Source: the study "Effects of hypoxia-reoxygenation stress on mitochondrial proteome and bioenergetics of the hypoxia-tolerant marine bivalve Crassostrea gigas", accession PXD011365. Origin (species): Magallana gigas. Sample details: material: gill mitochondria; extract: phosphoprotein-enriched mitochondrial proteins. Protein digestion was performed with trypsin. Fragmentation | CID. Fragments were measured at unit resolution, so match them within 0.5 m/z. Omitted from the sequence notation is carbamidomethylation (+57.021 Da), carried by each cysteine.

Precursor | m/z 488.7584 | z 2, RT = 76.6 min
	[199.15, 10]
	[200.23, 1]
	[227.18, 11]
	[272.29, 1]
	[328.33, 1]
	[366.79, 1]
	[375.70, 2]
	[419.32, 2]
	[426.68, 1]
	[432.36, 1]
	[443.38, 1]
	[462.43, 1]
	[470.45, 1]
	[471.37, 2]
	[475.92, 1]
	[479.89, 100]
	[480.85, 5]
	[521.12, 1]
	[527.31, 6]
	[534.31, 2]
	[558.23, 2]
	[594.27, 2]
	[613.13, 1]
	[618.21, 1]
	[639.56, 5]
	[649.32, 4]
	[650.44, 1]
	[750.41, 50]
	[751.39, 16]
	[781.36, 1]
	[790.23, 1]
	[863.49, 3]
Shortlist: {"ILTDDFPR": "very high, 99%"}
Molecular formula: C44H69N11O14; Monoisotopic mass: 975.5025 Da; Share of listed intensity explained: 84%; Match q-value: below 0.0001; Precursor neutral mass: 975.502 Da; Order not shown by the fragments: F6-R8
Matched peaks: 199.15 -> a2 | 227.18 -> b2 | 375.70 -> y6++ | 419.32 -> y3 | 479.89 -> parent-H2O++ | 534.31 -> y4 | 649.32 -> y5 | 650.44 -> y5 isotope | 750.41 -> y6 | 751.39 -> y6 isotope | 863.49 -> y7